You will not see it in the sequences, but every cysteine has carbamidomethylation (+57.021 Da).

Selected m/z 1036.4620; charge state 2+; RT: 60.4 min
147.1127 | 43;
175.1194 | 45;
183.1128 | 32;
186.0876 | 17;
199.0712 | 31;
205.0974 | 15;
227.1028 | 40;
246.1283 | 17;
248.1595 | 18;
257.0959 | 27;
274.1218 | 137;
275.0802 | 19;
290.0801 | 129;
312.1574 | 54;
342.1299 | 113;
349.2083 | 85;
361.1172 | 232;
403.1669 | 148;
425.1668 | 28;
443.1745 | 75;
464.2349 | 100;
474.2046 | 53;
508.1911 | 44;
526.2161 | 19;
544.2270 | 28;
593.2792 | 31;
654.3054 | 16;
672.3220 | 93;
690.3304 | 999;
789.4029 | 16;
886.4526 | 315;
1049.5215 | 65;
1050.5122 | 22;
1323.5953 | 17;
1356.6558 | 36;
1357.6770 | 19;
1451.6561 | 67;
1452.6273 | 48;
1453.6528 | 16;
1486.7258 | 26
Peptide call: ICEAFGANCYPVPEDTTK, probability 99%
Modifications: only the fixed ones
Chemical formula: C89H134N22O31S2
Calculated monoisotopic mass: 2070.9027 Da
Matched intensity: 86%
Bond coverage: 14 of 17
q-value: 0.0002
Stretches of unproven order: I1-C2, G6-A7, N8-C9
Fragment assignments:
147.1127 | 43 y1;
175.1194 | 45 unknown;
183.1128 | 32 unknown;
186.0876 | 17 int AN;
199.0712 | 31 unknown;
205.0974 | 15 int FG;
227.1028 | 40 int PE;
246.1283 | 17 a2;
248.1595 | 18 y2;
257.0959 | 27 unknown;
274.1218 | 137 b2;
275.0802 | 19 int NC;
290.0801 | 129 int CE;
312.1574 | 54 unknown;
342.1299 | 113 int PED;
349.2083 | 85 y3;
361.1172 | 232 int CEA;
403.1669 | 148 b3;
425.1668 | 28 unknown;
443.1745 | 75 int PEDT;
464.2349 | 100 y4;
474.2046 | 53 b4;
508.1911 | 44 unknown;
526.2161 | 19 unknown;
544.2270 | 28 int PEDTT;
593.2792 | 31 y5;
654.3054 | 16 unknown;
672.3220 | 93 y6-H2O;
690.3304 | 999 y6;
789.4029 | 16 y7;
886.4526 | 315 y8;
1049.5215 | 65 y9;
1050.5122 | 22 unknown;
1323.5953 | 17 y11;
1356.6558 | 36 unknown;
1357.6770 | 19 unknown;
1451.6561 | 67 y13;
1452.6273 | 48 unknown;
1453.6528 | 16 unknown;
1486.7258 | 26 unknown

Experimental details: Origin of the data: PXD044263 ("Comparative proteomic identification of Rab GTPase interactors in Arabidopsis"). In terms of species, the sample is from Arabidopsis thaliana. Experimental condition: strain: Col-0; material: roots; treatment: naphthyl acetic acid; dose: 5 µM; time: 3 days after treatment (17 days growth); medium: 0.3x Murashige and Skoog, 1% sucrose, liquid; extract: anti-GFP co-immunoprecipitation of crosslinked microsomes. The enzyme used for digestion was trypsin. MS/MS acquired on Q Exactive.